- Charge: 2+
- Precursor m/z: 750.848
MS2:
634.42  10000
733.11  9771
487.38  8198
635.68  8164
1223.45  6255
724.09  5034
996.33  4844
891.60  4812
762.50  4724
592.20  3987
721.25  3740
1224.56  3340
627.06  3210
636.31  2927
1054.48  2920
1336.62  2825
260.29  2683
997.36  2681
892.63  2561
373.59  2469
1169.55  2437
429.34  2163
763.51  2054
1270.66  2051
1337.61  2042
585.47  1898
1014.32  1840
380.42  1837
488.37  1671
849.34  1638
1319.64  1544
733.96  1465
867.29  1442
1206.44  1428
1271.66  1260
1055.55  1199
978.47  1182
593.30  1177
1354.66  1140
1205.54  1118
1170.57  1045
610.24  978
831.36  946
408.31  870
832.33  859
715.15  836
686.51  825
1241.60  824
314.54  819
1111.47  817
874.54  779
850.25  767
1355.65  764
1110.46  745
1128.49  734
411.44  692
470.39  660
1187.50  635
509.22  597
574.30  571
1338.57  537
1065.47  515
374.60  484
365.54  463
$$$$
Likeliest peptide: ETTDM[+31.9898]EQFNLLK
Confidence: 90%
Not ruled out: none close
Calculated mass: 1499.6814 Da
Share of listed intensity explained: 68%
Bond coverage: 11 of 11
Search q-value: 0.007
Protein match: NAD(P)H-quinone oxidoreductase subunit 4L (ndhE, P26524)
Residues: 91-102
Taxon: Synechocystis sp.
Order not shown by the fragments: none
Ions assigned: 260.29 (y2); 429.34 (b4-H2O); 470.39 (y4-NH3); 487.38 (y4); 488.37 (y4 13C); 585.47 (y9^2); 592.20 (b5-H2O); 593.30 (b5-H2O 13C); 610.24 (b5); 634.42 (y5); 635.68 (y10^2); 686.51 (y11^2); 721.25 (b6-H2O); 762.50 (y6); 763.51 (y6 13C); 849.34 (b7-H2O); 867.29 (b7); 874.54 (y7-NH3); 891.60 (y7); 892.63 (y7 13C); 996.33 (b8-H2O); 1014.32 (b8); 1054.48 (y8); 1055.55 (y8 13C); 1110.46 (b9-H2O); 1111.47 (b9-NH3); 1128.49 (b9); 1169.55 (y9); 1170.57 (y9 13C); 1223.45 (b10-H2O); 1224.56 (b10-H2O 13C); 1241.60 (b10); 1270.66 (y10); 1271.66 (y10 13C); 1336.62 (b11-H2O); 1354.66 (b11); 1355.65 (b11 13C)

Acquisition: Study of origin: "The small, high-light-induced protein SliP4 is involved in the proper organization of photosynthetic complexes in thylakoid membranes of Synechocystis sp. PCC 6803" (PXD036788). The analysed material came from Synechocystis sp. PCC 6803. The protease here was trypsin. Analysis was carried out on LTQ Orbitrap Velos. Expect fragment mass errors of up to 0.5 m/z.